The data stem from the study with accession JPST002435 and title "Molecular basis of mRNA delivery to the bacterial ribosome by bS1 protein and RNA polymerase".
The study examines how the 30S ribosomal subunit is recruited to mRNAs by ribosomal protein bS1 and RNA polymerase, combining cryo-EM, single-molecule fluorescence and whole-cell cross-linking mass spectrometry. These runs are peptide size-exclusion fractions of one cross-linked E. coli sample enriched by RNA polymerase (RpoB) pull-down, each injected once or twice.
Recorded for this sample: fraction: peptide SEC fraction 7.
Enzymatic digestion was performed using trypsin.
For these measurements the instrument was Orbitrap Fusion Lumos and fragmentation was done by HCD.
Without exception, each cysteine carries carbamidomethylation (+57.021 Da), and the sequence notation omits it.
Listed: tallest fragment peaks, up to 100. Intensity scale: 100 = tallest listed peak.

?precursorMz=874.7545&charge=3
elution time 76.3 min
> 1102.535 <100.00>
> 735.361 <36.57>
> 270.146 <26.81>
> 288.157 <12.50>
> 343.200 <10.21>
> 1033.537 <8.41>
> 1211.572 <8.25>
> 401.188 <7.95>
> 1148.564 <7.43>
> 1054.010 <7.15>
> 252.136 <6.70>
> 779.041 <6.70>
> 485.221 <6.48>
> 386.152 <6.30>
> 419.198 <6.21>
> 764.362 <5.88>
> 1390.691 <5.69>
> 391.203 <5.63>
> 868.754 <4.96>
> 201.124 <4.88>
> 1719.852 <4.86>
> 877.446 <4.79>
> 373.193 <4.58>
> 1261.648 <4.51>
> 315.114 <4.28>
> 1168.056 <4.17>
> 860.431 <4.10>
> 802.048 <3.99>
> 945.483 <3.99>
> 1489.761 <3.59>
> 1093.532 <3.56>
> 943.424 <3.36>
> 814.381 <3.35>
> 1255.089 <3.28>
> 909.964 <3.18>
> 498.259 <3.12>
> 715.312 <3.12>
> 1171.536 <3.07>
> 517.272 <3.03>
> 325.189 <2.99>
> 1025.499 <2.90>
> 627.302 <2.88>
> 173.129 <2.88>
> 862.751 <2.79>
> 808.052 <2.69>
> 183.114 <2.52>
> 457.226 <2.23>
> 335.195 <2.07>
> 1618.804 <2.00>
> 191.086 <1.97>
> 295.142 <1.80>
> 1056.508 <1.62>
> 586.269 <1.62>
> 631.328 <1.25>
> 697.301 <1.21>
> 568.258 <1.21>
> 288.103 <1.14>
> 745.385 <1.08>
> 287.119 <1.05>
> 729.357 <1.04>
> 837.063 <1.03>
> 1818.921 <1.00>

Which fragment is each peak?
335.20 (y3 +STK), 498.26 (y4 +Y), 627.30 (y5 +E), 764.36 (y6 +H), 877.45 (y7 +L), 1033.54 (y9 +GV), 517.27 (y9^2), 1148.56 (y10 +D), 1261.65 (y11 +I), 631.33 (y11^2), 1390.69 (y12 +E), 1489.76 (y13 +V), 745.39 (y13^2), 1618.80 (y14 +E), 1719.85 (y15 +T), 860.43 (y15^2), 1818.92 (y16 +V), 909.96 (y16^2), 945.48 (y17^2 +A), 1025.50 (y18^2 +C), 1054.01 (y19^2 +G), 1102.54 (y20^2 +P), 1168.06 (y21^2 +M), 779.04 (y21^3), 1211.57 (y22^2 +S), 808.05 (y22^3), 1255.09 (y23^2 +S), 837.06 (y23^3), 201.12 (b2 +LS), 288.16 (b3 +S), 419.20 (b4 +M), 1093.53 (y20-H2O^2), 183.11 (b2-H2O), 270.15 (b3-H2O), 401.19 (b4-H2O), 173.13 (a2), 391.20 (a4), 868.75 (precursor-H2O^3), 315.11 (int PGC), 386.15 (int PGCA), 485.22 (int PGCAV), 586.27 (int PGCAVT)

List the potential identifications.
  LSSMPGCAVTEVEIDGVLHEYSTK 0.99